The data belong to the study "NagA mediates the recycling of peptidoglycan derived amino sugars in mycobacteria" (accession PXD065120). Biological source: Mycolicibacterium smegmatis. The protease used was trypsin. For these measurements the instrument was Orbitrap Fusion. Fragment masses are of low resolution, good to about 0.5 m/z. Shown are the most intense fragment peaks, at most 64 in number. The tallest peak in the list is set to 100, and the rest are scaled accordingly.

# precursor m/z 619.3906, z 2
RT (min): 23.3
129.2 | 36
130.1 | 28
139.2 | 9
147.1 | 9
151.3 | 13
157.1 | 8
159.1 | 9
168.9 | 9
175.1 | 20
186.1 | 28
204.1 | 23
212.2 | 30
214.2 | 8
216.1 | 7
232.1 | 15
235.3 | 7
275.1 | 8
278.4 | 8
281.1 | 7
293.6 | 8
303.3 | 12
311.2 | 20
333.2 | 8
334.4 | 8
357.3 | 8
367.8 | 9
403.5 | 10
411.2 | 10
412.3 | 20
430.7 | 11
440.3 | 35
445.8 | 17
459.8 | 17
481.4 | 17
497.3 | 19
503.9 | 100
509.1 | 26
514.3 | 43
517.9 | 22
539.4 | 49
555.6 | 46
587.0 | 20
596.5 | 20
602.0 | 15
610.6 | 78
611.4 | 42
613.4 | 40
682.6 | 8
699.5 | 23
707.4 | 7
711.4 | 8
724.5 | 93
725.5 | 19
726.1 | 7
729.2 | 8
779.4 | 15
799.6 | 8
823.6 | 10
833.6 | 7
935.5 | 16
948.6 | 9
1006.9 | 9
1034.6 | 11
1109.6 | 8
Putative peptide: RVALVGKPNVGK
Confidence: firm, 99%
Elemental formula: C55H100N18O14 | Intensity explained: 44% | Species: Mycolicibacterium smegmatis | Neutral mass: 1236.767 Da | Order taken from the database: R1-L4, P8-N9
Assigned peaks: 129.2 -> a1 | 147.1 -> y1 | 186.1 -> y2-H2O | 204.1 -> y2 | 303.3 -> y3 | 412.3 -> a4 | 440.3 -> b4 | 497.3 -> y5-NH3 | 514.3 -> y5 | 517.9 -> b10^2 | 539.4 -> b5 | 596.5 -> b6 | 610.6 -> prec-H2O^2 | 699.5 -> y7 | 707.4 -> b7-NH3 | 724.5 -> b7 | 725.5 -> b7 isotope | 935.5 -> b9 | 1034.6 -> b10